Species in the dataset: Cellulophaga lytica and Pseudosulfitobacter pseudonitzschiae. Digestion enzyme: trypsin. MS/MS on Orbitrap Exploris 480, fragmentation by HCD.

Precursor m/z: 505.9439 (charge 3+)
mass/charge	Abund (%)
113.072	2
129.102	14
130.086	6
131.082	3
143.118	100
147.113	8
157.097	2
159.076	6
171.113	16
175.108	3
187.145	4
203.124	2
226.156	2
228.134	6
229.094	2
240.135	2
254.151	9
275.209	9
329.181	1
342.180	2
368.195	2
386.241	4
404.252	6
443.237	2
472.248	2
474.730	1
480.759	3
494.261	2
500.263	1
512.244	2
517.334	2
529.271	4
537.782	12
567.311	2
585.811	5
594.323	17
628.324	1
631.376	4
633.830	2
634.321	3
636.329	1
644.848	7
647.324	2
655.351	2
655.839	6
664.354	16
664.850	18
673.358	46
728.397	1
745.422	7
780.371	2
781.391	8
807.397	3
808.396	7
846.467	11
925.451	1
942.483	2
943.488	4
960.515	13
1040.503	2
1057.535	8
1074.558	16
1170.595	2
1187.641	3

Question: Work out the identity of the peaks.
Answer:
  129.102 y1-H2O
  130.086 y1-NH3
  131.082 internal GT-CO
  143.118 a2
  147.113 y1
  159.076 internal GT
  171.113 b2
  228.134 b3
  229.094 internal NN
  275.209 y2
  329.181 b4
  342.180 internal LNN
  386.241 y3-H2O
  404.252 y3
  472.248 y8-NH3++
  480.759 y8++
  500.263 p-NH3+++
  517.334 y4
  529.271 y9-NH3++
  537.782 y9++
  585.811 y10-NH3++
  594.323 y10++
  631.376 y5
  636.329 y11-NH3++
  644.848 y11++
  664.354 y12-H2O++
  664.850 y12-NH3++
  673.358 y12++
  728.397 y6-NH3
  745.422 y6
  846.467 y7
  943.488 y8-NH3
  960.515 y8
  1057.535 y9-NH3
  1074.558 y9
  1187.641 y10

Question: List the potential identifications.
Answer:
1. GIGTLNNTNNIEKK, probability 99%

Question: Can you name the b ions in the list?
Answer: b2, b3 and b4.

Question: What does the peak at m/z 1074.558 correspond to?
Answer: The ion y9 gives the peak at m/z 1074.558; it corresponds to the last 9 residues (NNTNNIEKK), charge 1+.